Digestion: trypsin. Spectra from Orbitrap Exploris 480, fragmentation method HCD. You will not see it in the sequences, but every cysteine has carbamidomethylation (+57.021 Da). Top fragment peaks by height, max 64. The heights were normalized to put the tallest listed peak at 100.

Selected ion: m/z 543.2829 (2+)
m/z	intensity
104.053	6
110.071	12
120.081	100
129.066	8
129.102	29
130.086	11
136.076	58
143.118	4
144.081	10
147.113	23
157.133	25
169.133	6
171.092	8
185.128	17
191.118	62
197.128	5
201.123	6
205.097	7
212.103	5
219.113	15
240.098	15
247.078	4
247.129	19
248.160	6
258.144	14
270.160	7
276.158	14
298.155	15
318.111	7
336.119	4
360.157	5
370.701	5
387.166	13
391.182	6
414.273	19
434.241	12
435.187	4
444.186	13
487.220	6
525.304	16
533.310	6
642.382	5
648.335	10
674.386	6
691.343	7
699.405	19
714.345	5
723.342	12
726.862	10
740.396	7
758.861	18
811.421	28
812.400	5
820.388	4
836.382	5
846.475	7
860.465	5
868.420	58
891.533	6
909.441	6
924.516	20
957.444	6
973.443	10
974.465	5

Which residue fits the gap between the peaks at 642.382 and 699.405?
A gap of 57.023 fits glycine (G), residue mass 57.021.

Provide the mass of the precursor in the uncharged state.
A neutral mass of 1084.551 Da follows from (m/z − 1.00728) × 2.

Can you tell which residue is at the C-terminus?
K (lysine).

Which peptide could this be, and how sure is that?
[Gln->pyro-Glu]-QQFGVEPAVK
Match probability: 99%
Alternatives: none

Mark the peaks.
120.081 is imm F, 129.102 is y(1)-18, 130.086 is y(1)-17, 147.113 is y(1), 212.103 is a(2), 240.098 is b(2), 387.166 is b(3), 414.273 is y(4), 444.186 is b(4), 525.304 is y(5)-18, 642.382 is y(6), 699.405 is y(7), 846.475 is y(8)

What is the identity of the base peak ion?
m/z 120.081 is labelled imm F, which refers to the immonium ion of phenylalanine.

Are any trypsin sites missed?
No site was missed.